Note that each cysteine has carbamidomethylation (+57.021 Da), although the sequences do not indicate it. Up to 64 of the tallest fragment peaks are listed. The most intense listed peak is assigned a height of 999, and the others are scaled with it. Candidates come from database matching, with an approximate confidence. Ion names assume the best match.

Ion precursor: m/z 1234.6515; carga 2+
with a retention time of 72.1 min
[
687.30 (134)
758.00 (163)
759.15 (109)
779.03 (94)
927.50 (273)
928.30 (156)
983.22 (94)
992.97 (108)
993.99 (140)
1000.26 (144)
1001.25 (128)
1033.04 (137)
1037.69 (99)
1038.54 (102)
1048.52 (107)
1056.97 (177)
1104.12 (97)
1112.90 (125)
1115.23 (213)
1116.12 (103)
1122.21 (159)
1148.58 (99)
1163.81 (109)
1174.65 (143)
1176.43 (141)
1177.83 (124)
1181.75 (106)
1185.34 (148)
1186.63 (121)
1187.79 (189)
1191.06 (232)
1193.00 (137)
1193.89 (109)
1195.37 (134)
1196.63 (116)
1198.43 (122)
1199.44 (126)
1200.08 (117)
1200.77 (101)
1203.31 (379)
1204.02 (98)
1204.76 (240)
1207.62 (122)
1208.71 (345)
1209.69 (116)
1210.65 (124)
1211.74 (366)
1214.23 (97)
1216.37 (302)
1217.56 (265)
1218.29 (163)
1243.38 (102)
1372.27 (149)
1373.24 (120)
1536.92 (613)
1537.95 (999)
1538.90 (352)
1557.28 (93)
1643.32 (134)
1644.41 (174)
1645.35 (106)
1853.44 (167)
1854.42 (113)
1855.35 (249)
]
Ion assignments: {"758.00": "y(7)", "1000.26": "y(9)", "1115.23": "y(10)", "1243.38": "y(11)", "1372.27": "y(12)", "927.50": "y(17)(2+)", "992.97": "y(18)(2+)", "1056.97": "y(19)(2+)", "1177.83": "y(21)(2+)", "983.22": "b(9)", "1116.12": "y(10) iso1", "1373.24": "y(12) iso1"}
Putative peptide: ILEQMPISALEKDEIAWSAPAR
Match confidence: high, 99%
Modified residues: none
Bonds covered: 10 of 21
Neutral mass: 2467.288 Da
Residues the ladder does not order: L2-E3, P6-A9, E14-I15, A16-R22

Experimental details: Protease for the digest: trypsin. How were the ions fragmented? By CID. Low-resolution MS/MS; allow 0.5 m/z on fragment masses.